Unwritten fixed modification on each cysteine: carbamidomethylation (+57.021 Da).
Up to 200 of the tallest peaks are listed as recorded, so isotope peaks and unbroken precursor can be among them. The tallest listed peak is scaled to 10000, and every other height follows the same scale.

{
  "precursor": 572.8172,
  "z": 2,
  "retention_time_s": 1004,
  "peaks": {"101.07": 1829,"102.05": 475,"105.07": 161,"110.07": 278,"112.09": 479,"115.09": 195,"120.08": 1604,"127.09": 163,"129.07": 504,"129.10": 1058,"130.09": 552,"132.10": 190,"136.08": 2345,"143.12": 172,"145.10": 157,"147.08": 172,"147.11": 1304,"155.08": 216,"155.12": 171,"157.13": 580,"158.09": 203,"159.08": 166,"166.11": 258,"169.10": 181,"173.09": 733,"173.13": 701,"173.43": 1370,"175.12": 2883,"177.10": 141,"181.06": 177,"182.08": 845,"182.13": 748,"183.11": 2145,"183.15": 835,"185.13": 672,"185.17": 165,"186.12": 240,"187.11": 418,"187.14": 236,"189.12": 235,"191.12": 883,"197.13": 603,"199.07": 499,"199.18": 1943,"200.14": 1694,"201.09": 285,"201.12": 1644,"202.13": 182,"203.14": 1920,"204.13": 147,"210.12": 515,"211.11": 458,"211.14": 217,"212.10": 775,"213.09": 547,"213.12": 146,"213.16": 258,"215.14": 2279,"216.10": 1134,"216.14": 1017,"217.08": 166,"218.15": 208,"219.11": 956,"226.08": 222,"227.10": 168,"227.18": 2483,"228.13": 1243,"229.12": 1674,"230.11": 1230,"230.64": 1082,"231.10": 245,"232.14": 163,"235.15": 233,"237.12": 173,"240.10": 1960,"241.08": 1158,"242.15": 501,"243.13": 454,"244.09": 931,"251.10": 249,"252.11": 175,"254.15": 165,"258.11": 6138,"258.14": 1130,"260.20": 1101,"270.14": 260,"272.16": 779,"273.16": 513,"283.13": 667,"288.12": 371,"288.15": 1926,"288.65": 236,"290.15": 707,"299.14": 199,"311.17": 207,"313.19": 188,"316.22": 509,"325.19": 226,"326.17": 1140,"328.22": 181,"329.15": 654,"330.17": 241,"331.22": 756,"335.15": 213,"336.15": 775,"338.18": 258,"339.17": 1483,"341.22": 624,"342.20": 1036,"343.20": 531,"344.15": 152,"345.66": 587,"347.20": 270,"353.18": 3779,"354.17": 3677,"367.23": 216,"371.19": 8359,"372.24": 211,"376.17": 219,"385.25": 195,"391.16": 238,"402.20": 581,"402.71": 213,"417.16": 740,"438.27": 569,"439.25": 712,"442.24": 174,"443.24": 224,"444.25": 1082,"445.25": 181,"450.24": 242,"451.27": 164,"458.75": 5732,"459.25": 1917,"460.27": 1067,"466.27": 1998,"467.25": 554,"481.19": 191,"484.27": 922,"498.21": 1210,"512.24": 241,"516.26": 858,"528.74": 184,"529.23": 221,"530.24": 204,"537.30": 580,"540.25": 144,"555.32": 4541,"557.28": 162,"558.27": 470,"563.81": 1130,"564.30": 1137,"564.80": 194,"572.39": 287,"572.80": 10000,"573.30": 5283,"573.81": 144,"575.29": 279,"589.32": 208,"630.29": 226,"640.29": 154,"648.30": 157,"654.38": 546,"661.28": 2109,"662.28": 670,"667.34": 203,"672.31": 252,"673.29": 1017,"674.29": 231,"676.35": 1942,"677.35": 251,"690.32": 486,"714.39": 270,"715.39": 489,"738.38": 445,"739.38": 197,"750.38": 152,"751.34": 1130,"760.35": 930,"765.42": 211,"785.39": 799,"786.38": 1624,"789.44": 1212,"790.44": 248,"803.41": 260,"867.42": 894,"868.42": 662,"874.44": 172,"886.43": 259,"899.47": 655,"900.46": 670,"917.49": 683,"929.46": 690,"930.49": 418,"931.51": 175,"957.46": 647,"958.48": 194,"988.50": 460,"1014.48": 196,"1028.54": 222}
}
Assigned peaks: 147.11 is y1+; 260.20 is y2+; 589.32 is y5+; 676.35 is y6+; 789.44 is y7+; 917.49 is y8+; 228.13 is b2+; 129.10 is y1-H2O+; 130.09 is y1-NH3+; 330.17 is y6-NH3++; 900.46 is y8-NH3+; 210.12 is b2-H2O+; 211.11 is b2-NH3+; 338.18 is b3-H2O+; 339.17 is b3-NH3+; 451.27 is b4-H2O+; 738.38 is b7-H2O+; 867.42 is b8-H2O+; 101.07 is a1+; 200.14 is a2+; 563.81 is precursor-H2O++; 564.30 is precursor-NH3++; 102.05 is Imm-E; 564.80 is precursor-NH3++ isotope; 739.38 is b7-H2O+ isotope; 790.44 is y7+ isotope; 868.42 is b8-H2O+ isotope
Top hit: QVQLSEAEIK
Certainty: 90%
Not ruled out: -
Modified residues: none; Molecular formula: C49H85N13O18; Theoretical neutral mass: 1143.6136 Da; Precursor mass error: +5.5 ppm; Matched intensity: 13%; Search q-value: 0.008; From protein: Serine/threonine-protein phosphatase PP1 isozyme 4 (TOPP4, P48484); Precursor neutral mass: 1143.620 Da; Order not fixed by the main ion series: Q1-V2, E6-E8

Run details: Organism: Arabidopsis thaliana. Conditions of this sample: strain: T87 cell line; material: cultured cells; genotype: stably expressing 3xFLAG-10xHis-NRPE1 and GFP; extract: anti-FLAG affinity purified Pol V complex; medium: JPL3 medium. Cleaved with trypsin. Instrument: Q Exactive; fragmentation: HCD.